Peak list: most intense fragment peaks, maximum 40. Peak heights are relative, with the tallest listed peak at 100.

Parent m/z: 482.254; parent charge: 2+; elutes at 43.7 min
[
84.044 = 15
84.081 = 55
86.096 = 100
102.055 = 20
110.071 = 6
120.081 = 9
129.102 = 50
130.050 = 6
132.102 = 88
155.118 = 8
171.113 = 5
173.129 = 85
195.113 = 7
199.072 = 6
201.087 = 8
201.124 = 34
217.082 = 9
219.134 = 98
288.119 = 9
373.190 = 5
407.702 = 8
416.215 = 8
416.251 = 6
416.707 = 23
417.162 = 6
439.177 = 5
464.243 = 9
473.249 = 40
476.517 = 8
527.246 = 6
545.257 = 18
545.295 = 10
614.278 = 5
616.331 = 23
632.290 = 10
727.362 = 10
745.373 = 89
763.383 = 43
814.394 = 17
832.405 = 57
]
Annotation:
mz,ion
132.102,y1
219.134,y2
763.383,y7
201.124,b2
416.251,b4
545.295,b5
616.331,b6
745.373,b7
373.190,b7^2
832.405,b8
416.707,b8^2
727.362,b7-H2O
814.394,b8-H2O
407.702,b8-H2O^2
173.129,a2
473.249,precursor-H2O^2
199.072,internal SE-H2O
201.087,internal EA
217.082,internal SE
288.119,internal SEA
416.215,internal KSEA
417.162,internal SEAE
84.044,imm. E-H2O
84.081,imm. K-NH3
86.096,imm. L/I
102.055,imm. E
Top hit: SLKSEAESL
Confidence: 99%
Bonds covered: 6 of 8
Observed mass: 962.493 Da
Order not shown by the fragments: S1-L2, K3-S4

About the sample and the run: Derived from Homo sapiens. Experimental condition: run type: fraction series; strain: SK-N-MC expressing HLA-A*02:01; material: cells; health: Ewing sarcoma; treatment: interferon gamma; dose: 100 IU/mL; time: 24 h; extract: HLA class I peptides (bb7.2 immunoprecipitation); fraction: 6. The experiment did not involve protease digestion of the sample. The instrument in this experiment was Orbitrap Fusion; ions were fragmented by HCD.